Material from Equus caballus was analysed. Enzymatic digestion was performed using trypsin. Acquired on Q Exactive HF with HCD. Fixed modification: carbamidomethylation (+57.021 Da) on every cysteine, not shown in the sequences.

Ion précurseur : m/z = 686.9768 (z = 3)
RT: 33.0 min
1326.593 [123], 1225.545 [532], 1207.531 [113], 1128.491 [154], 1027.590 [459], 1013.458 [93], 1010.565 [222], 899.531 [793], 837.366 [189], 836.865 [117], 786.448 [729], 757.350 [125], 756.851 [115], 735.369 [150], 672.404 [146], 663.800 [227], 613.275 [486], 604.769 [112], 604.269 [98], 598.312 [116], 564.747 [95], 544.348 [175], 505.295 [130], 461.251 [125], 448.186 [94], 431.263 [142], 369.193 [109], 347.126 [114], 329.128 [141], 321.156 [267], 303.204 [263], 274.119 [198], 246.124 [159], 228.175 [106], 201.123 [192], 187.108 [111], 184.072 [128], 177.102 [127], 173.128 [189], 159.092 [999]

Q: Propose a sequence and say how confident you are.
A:
- ISWCSVTPN[+0.9840]YDHHGAWK, 0.99

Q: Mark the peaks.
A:
461.25  y4
598.31  y5
735.37  y6
1013.46  y8
1128.49  y9
564.75  y9 2+
1225.55  y10
613.28  y10 2+
1326.59  y11
663.80  y11 2+
756.85  y13 2+
836.87  y14 2+
201.12  b2
1207.53  y10-H2O
604.27  y10-H2O 2+
604.77  y10-NH3 2+
369.19  b3-H2O
173.13  a2
187.11  internal-SV
246.12  internal-SW-CO
274.12  internal-SW
448.19  internal-CSVT
159.09  imm. W
757.35  y13 2+ isotope
837.37  y14 2+ isotope

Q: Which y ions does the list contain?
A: y4, y5, y6, y8, y9, y10, y11, y13 and y14.

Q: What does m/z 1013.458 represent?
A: You are looking at y8 at m/z 1013.458, which corresponds to the last 8 residues (YDHHGAWK), charge 1+.